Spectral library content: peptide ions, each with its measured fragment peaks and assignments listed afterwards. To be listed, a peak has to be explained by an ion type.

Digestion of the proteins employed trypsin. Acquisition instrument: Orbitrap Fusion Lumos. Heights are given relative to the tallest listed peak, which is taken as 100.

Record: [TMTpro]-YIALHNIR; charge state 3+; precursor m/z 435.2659
175.119 100 y1
270.156 14 y4^2
271.176 20 y2-17
305.213 16 whole tag
402.246 17 y3
468.278 34 b1
539.305 26 y4
553.367 8 a2
581.362 85 b2
652.395 29 b3
836.509 10 y7
Confidence: 99%

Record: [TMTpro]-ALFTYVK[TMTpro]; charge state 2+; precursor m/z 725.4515
305.214 24 whole tag
348.255 25 a1
376.251 100 b1
451.319 90 y1
461.340 10 a2
489.335 83 b2
511.254 3 internal-FTYV
550.387 47 y2
608.410 14 a3
636.402 65 b3
709.456 8 a4
713.450 54 y3
716.442 5 precursor-18^2
719.439 15 b4-18
737.450 61 b4
814.497 57 y4
872.520 17 a5
882.500 23 b5-18
900.512 56 b5
961.566 39 y5
971.591 8 a6
999.581 53 b6
1074.649 38 y6
Confidence: 99%

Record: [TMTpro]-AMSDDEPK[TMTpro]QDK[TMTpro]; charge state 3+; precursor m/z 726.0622
305.214 30 whole tag
348.256 12 a1
376.252 51 b1
451.320 71 y1
507.292 24 b2
566.347 27 y2
594.326 13 b3
612.384 86 y5^2
667.901 24 y6-18^2
676.396 4 y3-18
676.904 50 y6^2
694.406 34 y3
709.351 54 b4
734.419 26 y7^2
741.891 16 b8^2
773.446 13 internal-PK[TMTpro]QD
791.930 13 y8^2
805.922 22 b9^2
824.377 100 b5
835.447 21 y9^2
863.434 52 b10^2
900.966 26 y10^2
925.422 14 a6
953.420 72 b6
1126.708 5 y4
1223.764 26 y5
1352.796 6 y6
1669.894 4 y9
Confidence: 99%

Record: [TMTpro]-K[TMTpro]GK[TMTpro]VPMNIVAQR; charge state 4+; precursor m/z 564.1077
175.119 47 y1
303.178 6 y2
305.214 46 whole tag
374.214 10 y3
409.622 19 b3^3
442.642 37 b4^3
473.281 18 y4
556.688 49 b7^3
594.382 26 b8^3
834.519 5 b7^2
928.502 100 y8
1027.572 13 y9
1516.910 5 y11
Confidence: 95%

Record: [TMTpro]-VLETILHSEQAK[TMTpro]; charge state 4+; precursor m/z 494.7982
110.071 22 H immonium
223.154 5 internal-LH-28
225.098 6 internal-HS
251.150 20 internal-LH
305.214 20 whole tag
338.181 5 internal-LHS
364.232 4 internal-ILH
376.288 18 a1
404.283 100 b1
451.320 62 y1
489.371 4 a2
502.278 17 y6^2
517.367 48 b2
522.357 36 y2
550.308 7 y7-17^2
555.843 7 b7^2
558.820 9 y7^2
590.356 5 b8-18^2
615.360 7 y8^2
633.390 9 y3-17
646.408 25 b3
654.875 7 b9-18^2
655.376 9 b9-18^2 isotope
663.882 5 b9^2
727.910 6 b10^2
729.445 11 b4-18
747.456 11 b4
762.428 4 y4-17
779.462 6 y4
842.530 5 b5-18
849.461 6 y5-17
860.542 6 b5
866.491 22 y5
955.616 4 b6-18
973.622 11 b6
1003.545 4 y6
Confidence: 99%

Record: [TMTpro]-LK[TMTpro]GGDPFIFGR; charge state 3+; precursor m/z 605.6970
232.139 2 y2
305.214 8 whole tag
358.210 3 internal-PFI
362.180 3 y3-17
379.207 3 y3
390.303 3 a1
418.298 9 b1
425.803 1 b2^2
540.339 32 b5^2
662.397 7 b7^2
718.935 2 b8^2
736.412 100 y6
965.482 3 y9
Confidence: 99%